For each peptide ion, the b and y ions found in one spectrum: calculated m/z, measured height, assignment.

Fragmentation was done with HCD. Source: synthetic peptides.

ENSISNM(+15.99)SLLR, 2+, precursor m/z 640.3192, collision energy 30
175.119	150	y1
244.093	100	b2
288.203	90	y2
331.125	130	b3
401.287	40	y3
418.718	20	y7^2
475.260	20	y8^2
488.319	100	y4
635.354	80	y5
749.397	220	y6
836.429	999	y7
949.514	140	y8
1036.546	200	y9

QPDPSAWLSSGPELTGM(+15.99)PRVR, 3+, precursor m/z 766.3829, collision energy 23
416.727	36	y7^2
586.316	71	y10^2
614.827	143	y11^2
658.343	178	y12^2
701.859	678	y13^2
758.401	999	y14^2
851.441	999	y15^2
886.959	357	y16^2
930.475	107	y17^2
979.002	178	y18^2
1036.515	107	y19^2

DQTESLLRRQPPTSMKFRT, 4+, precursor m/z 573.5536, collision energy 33
120.066	30	y1
244.093	170	b2
276.167	30	y2
341.689	20	y5^2
385.205	20	y6^2
423.235	130	y3
484.255	10	y8^2
532.781	30	y9^2
550.296	80	b9^2
551.330	110	y4
606.677	110	y15^3
614.326	20	b10^2
649.691	280	y16^3
674.861	10	y11^2
682.370	40	y5
683.374	999	y17^3
726.060	30	y18^3
761.902	10	b13^2
769.403	30	y6
805.418	50	b14^2
870.939	20	b15^2
967.503	10	y8

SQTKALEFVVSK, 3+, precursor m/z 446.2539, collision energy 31
147.113	350	y1
216.098	410	b2
216.644	50	y4^2
234.145	999	y2
258.642	30	b5^2
290.179	80	y5^2
317.146	50	b3
333.213	939	y3
411.242	50	y7^2
432.282	509	y4
445.241	80	b4
453.240	20	b8^2
510.808	130	y9^2
561.332	260	y10^2
579.350	599	y5
629.362	140	b6
708.393	360	y6
758.404	180	b7
821.477	190	y7
892.514	470	y8
905.473	70	b8

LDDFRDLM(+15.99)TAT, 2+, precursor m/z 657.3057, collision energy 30
120.066	455	y1
191.103	311	y2
229.118	533	b2
292.150	89	y3
344.145	255	b3
381.674	55	b6^2
438.217	111	b7^2
439.186	89	y4
511.734	677	b8^2
552.270	78	y5
562.258	444	b9^2
597.777	55	b10^2
647.315	155	b5
762.342	422	b6
823.398	44	y7
875.426	644	b7
970.466	89	y8
1022.461	999	b8
1085.493	122	y9
1123.509	366	b9
1194.546	155	b10
1200.520	133	y10